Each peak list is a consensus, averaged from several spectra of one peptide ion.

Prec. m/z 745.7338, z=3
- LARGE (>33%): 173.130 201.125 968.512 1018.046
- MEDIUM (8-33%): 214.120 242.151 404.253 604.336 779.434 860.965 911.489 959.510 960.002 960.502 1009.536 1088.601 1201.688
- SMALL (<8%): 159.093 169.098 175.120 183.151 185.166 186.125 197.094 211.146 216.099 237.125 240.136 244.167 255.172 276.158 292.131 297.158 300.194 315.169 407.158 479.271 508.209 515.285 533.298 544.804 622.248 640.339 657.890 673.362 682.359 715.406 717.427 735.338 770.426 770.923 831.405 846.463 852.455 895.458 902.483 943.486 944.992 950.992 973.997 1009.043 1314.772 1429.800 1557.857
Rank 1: SLVNTYQDILKNELAEKEK
Confidence: 99%
Competing matches: none close
Mods: none; Calculated monoisotopic mass: 2234.1794 Da; Bonds covered: 15 of 18; Order not fixed by the main ion series: S1-L2, E13-L14, E18-K19
Assignments:
mz,ion
276.158,y2
404.253,y3
533.298,y4
604.336,y5
846.463,y7
960.502,y8
1088.601,y9
544.804,y9²⁺
1201.688,y10
1314.772,y11
657.890,y11²⁺
1429.800,y12
715.406,y12²⁺
1557.857,y13
779.434,y13²⁺
860.965,y14²⁺
911.489,y15²⁺
968.512,y16²⁺
1018.046,y17²⁺
201.125,b2
300.194,b3
515.285,b5
943.486,y8-NH3
770.426,y13-H2O²⁺
770.923,y13-NH3²⁺
852.455,y14-NH3²⁺
902.483,y15-H2O²⁺
959.510,y16-H2O²⁺
960.002,y16-NH3²⁺
1009.043,y17-H2O²⁺
1009.536,y17-NH3²⁺
173.130,a2
186.125,int. VN-CO
214.120,int. VN
216.099,int. NT
292.131,int. YQ
297.158,int. VNT-H2O
315.169,int. VNT
407.158,int. YQD
508.209,int. TYQD

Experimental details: The origin of the sample is Escherichia coli. Fragmentation | HCD.